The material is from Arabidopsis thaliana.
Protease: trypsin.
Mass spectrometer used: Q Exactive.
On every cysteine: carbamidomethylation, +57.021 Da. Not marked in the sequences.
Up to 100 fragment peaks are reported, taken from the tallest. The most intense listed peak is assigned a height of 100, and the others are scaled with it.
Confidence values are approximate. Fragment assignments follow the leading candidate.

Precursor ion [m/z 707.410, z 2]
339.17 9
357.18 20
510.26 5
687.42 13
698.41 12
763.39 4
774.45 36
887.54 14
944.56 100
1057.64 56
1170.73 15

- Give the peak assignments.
  b3-H2O 339.17
b3 357.18
b5-NH3 510.26
y6 687.42
p-H2O++ 698.41
y7 774.45
y8 887.54
y9 944.56
y10 1057.64
y11 1170.73

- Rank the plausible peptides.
  1. QDIIGLSGQTLLR (99%)

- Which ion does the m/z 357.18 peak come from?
  The signal at m/z 357.18 is annotated b3: the first 3 residues (QDI), charge 1+.

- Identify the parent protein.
  (thale cress) hypothetical protein (AXX17_At3g07450, A0A384LA38), residues 58 to 70.

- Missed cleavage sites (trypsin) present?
  No missed cleavages.

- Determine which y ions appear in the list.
  y6, y7, y8, y9, y10 and y11.